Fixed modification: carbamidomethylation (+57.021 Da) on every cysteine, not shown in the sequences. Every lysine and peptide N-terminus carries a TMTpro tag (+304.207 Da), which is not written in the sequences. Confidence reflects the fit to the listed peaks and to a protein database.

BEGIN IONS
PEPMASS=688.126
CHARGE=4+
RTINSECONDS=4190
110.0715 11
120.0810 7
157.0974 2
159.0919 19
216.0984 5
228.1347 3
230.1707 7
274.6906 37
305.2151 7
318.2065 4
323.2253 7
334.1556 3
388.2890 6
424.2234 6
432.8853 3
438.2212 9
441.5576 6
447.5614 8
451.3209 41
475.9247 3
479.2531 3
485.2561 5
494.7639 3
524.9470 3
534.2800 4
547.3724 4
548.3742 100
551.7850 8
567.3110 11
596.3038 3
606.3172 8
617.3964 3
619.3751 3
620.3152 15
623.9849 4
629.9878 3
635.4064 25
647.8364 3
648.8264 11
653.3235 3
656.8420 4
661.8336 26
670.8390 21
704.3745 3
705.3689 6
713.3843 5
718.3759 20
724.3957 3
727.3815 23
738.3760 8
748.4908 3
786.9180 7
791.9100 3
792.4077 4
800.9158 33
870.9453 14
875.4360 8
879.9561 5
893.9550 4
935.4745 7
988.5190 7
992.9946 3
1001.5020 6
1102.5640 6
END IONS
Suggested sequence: FN(+0.98)GGGHINHTIFWTNLSPK
Reliability: very strong, 98%
Mods: deamidation on N2 | Elemental formula: C115[13C]14H191N29[15N]4O33 | Calculated mass: 2748.4633 Da | Backbone bonds with an ion: 15 of 18 | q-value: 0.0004 | Protein match: Superoxide dismutase [Mn], mitochondrial (Sod2, P09671) | Residues the ladder does not order: F1-N2
Fragment matches: 110.0715: immonium H | 120.0810: immonium F | 159.0919: immonium W | 216.0984: int TN | 228.1347: int IN | 274.6906: y2^2 | 305.2151: tag ion | 318.2065: y3^2 | 334.1556: int FW | 438.2212: b6^2 | 447.5614: b10^3 | 451.3209: y1 | 485.2561: b11^3 | 494.7639: b7^2 | 534.2800: b12^3 | 548.3742: y2 | 551.7850: b8^2 | 567.3110: b2 | 596.3038: b13^3 | 606.3172: b3-H2O | 617.3964: y3-H2O | 620.3152: b9^2 | 629.9878: b14^3 | 635.4064: y3 | 661.8336: b10-H2O^2 | 670.8390: b10^2 | 718.3759: b11-H2O^2 | 727.3815: b11^2 | 738.3760: b5 | 748.4908: y4 | 791.9100: b12-H2O^2 | 792.4077: b12-NH3^2 | 800.9158: b12^2 | 875.4360: b6 | 893.9550: b13^2 | 935.4745: b14-H2O^2 | 988.5190: b7 | 992.9946: b15-NH3^2 | 1001.5020: b15^2 | 1102.5640: b8

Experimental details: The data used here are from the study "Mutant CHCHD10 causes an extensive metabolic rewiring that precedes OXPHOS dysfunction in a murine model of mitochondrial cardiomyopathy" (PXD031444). Biological source: Mus musculus. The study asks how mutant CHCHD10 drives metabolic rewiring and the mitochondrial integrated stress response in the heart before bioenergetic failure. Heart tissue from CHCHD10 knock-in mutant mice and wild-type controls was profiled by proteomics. Sample conditions: material: heart. The protease here was trypsin. Instrument: Orbitrap Fusion Lumos; fragmentation: HCD.